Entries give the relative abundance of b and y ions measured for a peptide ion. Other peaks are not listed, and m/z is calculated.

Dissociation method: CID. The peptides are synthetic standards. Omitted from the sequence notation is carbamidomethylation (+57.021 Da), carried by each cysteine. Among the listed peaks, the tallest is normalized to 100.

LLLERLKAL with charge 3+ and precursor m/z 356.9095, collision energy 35
227.175 9 b2
365.235 2 y6²⁺
421.777 100 y7²⁺
478.319 22 y8²⁺

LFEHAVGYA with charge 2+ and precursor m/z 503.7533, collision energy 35
253.118 7 y2
261.160 6 b2
299.653 2 b5²⁺
310.140 12 y3
373.677 3 y7²⁺
377.698 1 b7²⁺
390.202 5 b3
409.208 4 y4
447.211 4 y8²⁺
459.229 100 b8²⁺
480.245 5 y5
527.261 3 b4
598.298 5 b5
617.304 5 y6
697.367 35 b6
746.347 24 y7
754.388 12 b7
893.415 5 y8
917.452 13 b8

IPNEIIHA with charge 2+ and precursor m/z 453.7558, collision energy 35
211.144 3 b2
227.114 4 y2
340.198 3 y3
348.687 2 y6²⁺
397.214 100 y7²⁺
409.232 20 b7²⁺
567.314 2 b5
582.325 2 y5
680.398 4 b6
696.367 11 y6
793.420 11 y7

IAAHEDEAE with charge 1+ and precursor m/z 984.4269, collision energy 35
393.224 6 b4
522.267 14 b5
592.210 1 y5
637.294 25 b6
729.269 22 y6
766.337 65 b7
800.306 24 y7
837.374 100 b8
871.343 3 y8

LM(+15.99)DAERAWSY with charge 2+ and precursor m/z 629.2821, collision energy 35
182.081 4 y1
261.127 7 b2
269.113 30 y2
341.669 2 y5²⁺
376.154 5 b3
402.189 2 b7²⁺
447.191 15 b4
455.193 8 y3
495.229 19 b8²⁺
499.222 21 y8²⁺
526.230 6 y4
538.745 100 b9²⁺
572.740 2 y9²⁺
576.233 4 b5
682.331 7 y5
732.334 7 b6
803.372 18 b7
811.373 8 y6
882.410 6 y7
989.451 70 b8
997.437 28 y8
1076.483 10 b9

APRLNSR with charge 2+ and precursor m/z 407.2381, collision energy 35
169.097 9 b2
175.119 50 y1
245.143 7 y4²⁺
262.151 17 y2
320.182 4 b6²⁺
323.193 43 y5²⁺
325.198 26 b3
371.720 39 y6²⁺
376.194 61 y3
438.282 9 b4
489.278 100 y4
552.325 35 b5
639.357 48 b6
645.379 2 y5

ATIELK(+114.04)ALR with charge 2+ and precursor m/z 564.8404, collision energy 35
173.092 3 b2
175.119 19 y1
286.176 2 b3
288.203 33 y2
301.193 1 y4²⁺
357.735 6 y5²⁺
359.240 49 y3
385.724 2 b6²⁺
415.219 15 b4
422.256 8 y6²⁺
477.785 2 b8²⁺
478.798 100 y7²⁺
528.303 21 b5
529.322 20 y8²⁺
601.378 59 y4
714.462 49 y5
770.441 25 b6
841.478 22 b7
843.505 53 y6
954.562 37 b8
956.589 11 y7

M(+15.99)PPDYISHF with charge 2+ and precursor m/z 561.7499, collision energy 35
166.086 10 y1
245.095 18 b2
303.145 10 y2
342.148 3 b3
390.177 17 y3
391.179 27 y6²⁺
439.706 100 y7²⁺
457.175 14 b4
479.210 94 b8²⁺
488.232 56 y8²⁺
503.261 23 y4
620.238 7 b5
666.325 14 y5
733.323 10 b6
781.352 14 y6
820.355 7 b7
878.404 92 y7
957.413 10 b8
975.457 13 y8

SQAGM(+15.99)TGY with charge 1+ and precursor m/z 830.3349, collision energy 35
340.150 14 y3
487.186 22 y4
491.192 66 b5
544.207 56 y5
592.240 47 b6
615.244 100 y6
649.261 51 b7

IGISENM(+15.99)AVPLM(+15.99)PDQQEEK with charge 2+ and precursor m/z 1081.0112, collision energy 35
661.315 2 y5
761.350 2 b7
832.387 2 b8
873.395 21 y7
895.900 1 y15²⁺
931.455 38 b9
939.416 1 y16²⁺
1020.430 6 y8
1141.592 3 b11
1230.567 100 y10
1288.628 11 b12
1329.635 4 y11
1400.673 3 y12